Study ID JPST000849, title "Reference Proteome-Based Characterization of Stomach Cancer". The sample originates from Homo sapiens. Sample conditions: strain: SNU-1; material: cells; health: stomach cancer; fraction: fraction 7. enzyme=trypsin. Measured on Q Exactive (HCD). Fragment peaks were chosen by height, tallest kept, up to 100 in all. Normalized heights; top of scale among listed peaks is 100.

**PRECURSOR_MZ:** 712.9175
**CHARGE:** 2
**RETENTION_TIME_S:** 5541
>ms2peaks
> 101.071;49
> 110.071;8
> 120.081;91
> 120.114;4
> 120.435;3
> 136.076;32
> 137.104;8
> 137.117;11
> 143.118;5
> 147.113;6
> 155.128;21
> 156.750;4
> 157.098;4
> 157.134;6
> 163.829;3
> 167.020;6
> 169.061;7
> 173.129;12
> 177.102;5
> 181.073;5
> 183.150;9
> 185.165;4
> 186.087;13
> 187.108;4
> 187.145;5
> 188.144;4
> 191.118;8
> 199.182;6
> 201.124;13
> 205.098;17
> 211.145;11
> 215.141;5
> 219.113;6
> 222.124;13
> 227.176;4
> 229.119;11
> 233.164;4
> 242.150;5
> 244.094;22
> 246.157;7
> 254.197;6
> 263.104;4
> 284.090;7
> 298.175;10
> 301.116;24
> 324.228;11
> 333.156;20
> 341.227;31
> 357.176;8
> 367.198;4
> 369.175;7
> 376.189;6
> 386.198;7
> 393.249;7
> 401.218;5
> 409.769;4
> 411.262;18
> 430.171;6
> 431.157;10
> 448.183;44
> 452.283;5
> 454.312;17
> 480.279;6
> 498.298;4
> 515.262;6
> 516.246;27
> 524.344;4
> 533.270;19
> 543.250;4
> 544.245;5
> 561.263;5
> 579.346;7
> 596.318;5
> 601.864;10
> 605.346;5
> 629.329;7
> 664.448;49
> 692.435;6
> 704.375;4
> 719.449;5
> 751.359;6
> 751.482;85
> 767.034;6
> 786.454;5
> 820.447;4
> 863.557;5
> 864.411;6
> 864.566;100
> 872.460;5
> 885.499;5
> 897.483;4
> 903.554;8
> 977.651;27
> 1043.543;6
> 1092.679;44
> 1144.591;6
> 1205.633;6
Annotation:
- 155.128: y1 +K(+8)
- 254.197: y2 +V
- 341.227: y3 +S
- 454.312: y4 +L
- 664.448: y6 +PL
- 751.482: y7 +S
- 864.566: y8 +I
- 977.651: y9 +I
- 1092.679: y10 +D
- 205.098: b2 +FG
- 333.156: b3 +Q
- 448.183: b4 +D
- 561.263: b5 +I
- 137.117: y1-H2O
- 601.864: y11-H2O(2+)
- 430.171: b4-H2O
- 431.157: b4-NH3
- 544.245: b5-NH3
- 177.102: a2
- 533.270: a5
- 173.129: IS-CO internal
- 183.150: PL-CO internal
- 186.087: GQ internal
- 187.108: SV internal
- 199.182: II-CO internal
- 201.124: IS internal
- 211.145: PL internal
- 227.176: II internal
- 229.119: DI internal
- 244.094: QD internal
- 298.175: ISP internal
- 301.116: GQD internal
- 324.228: PLL internal
- 357.176: QDI internal
- 411.262: IISP internal
- 101.071: immonium Q
- 120.081: immonium F
Best match: FGQDIISPLLSVK(+8) (confidence 99%)
Error: +2.7 ppm | Matched intensity: 69% | Source protein: Sec1 family domain-containing protein 1 (SCFD1, Q8WVM8) | Location: 51-63 | Precursor neutral mass: 1423.820 Da